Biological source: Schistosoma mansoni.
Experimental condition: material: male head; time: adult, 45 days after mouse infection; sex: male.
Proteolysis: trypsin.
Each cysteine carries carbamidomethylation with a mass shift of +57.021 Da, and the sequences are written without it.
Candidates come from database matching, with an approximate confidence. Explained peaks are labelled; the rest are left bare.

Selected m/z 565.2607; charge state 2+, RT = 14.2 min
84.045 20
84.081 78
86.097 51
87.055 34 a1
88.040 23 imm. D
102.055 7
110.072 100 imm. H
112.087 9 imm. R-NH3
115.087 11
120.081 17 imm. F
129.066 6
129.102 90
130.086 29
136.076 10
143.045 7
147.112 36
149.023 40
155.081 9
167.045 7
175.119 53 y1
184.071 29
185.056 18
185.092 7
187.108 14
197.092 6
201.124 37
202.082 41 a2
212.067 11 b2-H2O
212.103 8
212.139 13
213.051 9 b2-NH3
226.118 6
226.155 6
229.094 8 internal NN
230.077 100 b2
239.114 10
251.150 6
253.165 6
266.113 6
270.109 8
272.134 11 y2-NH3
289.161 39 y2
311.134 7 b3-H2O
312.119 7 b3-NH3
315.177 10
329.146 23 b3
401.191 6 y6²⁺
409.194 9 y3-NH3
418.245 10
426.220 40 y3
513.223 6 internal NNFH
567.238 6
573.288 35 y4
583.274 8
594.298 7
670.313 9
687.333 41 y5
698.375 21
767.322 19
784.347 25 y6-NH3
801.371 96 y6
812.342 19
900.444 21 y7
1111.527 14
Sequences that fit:
* NDVNNFHNR 99%
Modified residues: none
Precursor error: +0.7 ppm
Bond coverage: 7 of 8
Neutral mass: 1128.507 Da